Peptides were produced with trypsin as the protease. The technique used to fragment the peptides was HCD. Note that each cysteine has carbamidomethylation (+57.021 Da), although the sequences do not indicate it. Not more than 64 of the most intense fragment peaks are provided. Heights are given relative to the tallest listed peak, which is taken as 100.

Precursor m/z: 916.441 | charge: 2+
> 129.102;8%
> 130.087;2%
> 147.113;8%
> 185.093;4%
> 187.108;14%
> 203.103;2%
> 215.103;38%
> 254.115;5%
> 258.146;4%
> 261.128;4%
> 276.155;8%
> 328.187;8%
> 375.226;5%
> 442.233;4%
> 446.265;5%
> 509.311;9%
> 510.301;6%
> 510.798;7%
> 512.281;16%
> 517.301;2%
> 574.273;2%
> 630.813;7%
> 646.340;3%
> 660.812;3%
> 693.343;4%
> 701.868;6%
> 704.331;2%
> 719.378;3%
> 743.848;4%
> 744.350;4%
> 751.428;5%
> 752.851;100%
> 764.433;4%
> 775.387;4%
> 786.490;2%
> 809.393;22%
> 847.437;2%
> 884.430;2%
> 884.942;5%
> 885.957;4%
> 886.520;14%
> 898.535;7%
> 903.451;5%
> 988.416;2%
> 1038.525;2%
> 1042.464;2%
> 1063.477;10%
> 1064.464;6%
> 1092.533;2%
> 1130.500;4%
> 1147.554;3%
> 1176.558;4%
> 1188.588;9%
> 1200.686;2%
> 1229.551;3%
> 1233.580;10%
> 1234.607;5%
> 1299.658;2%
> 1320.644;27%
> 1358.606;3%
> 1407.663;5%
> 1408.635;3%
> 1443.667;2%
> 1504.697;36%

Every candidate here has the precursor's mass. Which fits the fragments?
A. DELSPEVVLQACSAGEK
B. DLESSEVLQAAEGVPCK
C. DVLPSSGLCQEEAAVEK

Select C (DVLPSSGLCQEEAAVEK). How many b and y ions does each candidate match? 2 for A, 1 for B and 20 for C.

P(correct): 0.99
Peak annotations: 129.102 -> y1-H2O | 130.087 -> y1-NH3 | 147.113 -> y1 | 185.093 -> PS internal | 187.108 -> a2 | 215.103 -> b2 | 258.146 -> y2-H2O | 276.155 -> y2 | 328.187 -> b3 | 375.226 -> y3 | 442.233 -> PSSGL internal | 446.265 -> y4 | 512.281 -> b5 | 517.301 -> y5 | 646.340 -> y6 | 660.812 -> y12²⁺ | 704.331 -> y13²⁺ | 743.848 -> y14-H2O²⁺ | 744.350 -> y14-NH3²⁺ | 752.851 -> y14²⁺ | 775.387 -> y7 | 809.393 -> y15²⁺ | 903.451 -> y8 | 1063.477 -> y9 | 1176.558 -> y10 | 1233.580 -> y11 | 1407.663 -> y13 | 1504.697 -> y14